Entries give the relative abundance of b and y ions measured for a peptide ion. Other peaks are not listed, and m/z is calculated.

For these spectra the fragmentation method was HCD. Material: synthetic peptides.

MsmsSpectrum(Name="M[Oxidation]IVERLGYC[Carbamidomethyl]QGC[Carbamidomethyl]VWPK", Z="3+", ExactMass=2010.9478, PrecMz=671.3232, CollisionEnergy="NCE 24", peak_list={
    147.113: (11, "y1+"),
    244.166: (32, "y2+"),
    261.127: (21, "b2+"),
    360.195: (11, "b3+"),
    430.245: (5, "y3+"),
    746.365: (21, "y6+"),
    826.887: (26, "y13++"),
    874.424: (11, "y7+"),
    876.421: (100, "y14++"),
    932.964: (11, "y15++")
})

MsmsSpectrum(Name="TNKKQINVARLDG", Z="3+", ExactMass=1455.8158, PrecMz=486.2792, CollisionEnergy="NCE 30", peak_list={
    191.066: (5, "y2+"),
    216.098: (18, "b2+"),
    300.677: (3, "b5++"),
    315.682: (3, "y6++"),
    357.219: (13, "b6++"),
    414.240: (8, "b7++"),
    429.246: (3, "y8++"),
    460.251: (13, "y4+"),
    463.775: (5, "b8++"),
    472.288: (8, "b4+"),
    531.289: (100, "y5+"),
    557.322: (24, "y10++"),
    600.346: (11, "b5+"),
    621.370: (53, "y11++"),
    630.357: (66, "y6+"),
    678.391: (18, "y12++"),
    713.430: (8, "b6+"),
    744.400: (53, "y7+"),
    857.484: (11, "y8+"),
    985.543: (8, "y9+")
})

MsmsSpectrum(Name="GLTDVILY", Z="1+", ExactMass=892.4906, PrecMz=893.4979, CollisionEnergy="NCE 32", peak_list={
    171.113: (20, "b2+"),
    182.081: (3, "y1+"),
    272.160: (16, "b3+"),
    295.165: (7, "y2+"),
    387.187: (67, "b4+"),
    486.256: (100, "b5+"),
    599.340: (39, "b6+"),
    712.424: (3, "b7+")
})

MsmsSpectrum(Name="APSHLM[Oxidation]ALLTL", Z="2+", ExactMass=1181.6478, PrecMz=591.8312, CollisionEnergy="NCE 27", peak_list={
    132.102: (15, "y1+"),
    233.150: (94, "y2+"),
    327.157: (2, "b6++"),
    346.234: (7, "y3+"),
    362.676: (4, "b7++"),
    393.188: (2, "b4+"),
    419.218: (25, "b8++"),
    475.760: (16, "b9++"),
    506.272: (3, "b5+"),
    526.284: (39, "b10++"),
    653.308: (12, "b6+"),
    724.345: (15, "b7+"),
    837.429: (68, "b8+"),
    950.513: (100, "b9+"),
    1051.560: (15, "b10+")
})

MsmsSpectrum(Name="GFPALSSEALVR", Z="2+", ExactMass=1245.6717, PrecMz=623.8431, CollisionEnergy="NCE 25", peak_list={
    175.119: (1, "y1+"),
    205.097: (2, "b2+"),
    302.150: (2, "b3+"),
    373.187: (3, "b4+"),
    458.309: (1, "y4+"),
    486.271: (4, "b5+"),
    521.798: (100, "y10++"),
    573.303: (1, "b6+"),
    587.351: (2, "y5+"),
    674.383: (5, "y6+"),
    761.415: (15, "y7+"),
    874.499: (9, "y8+"),
    945.536: (5, "y9+"),
    1042.589: (7, "y10+")
})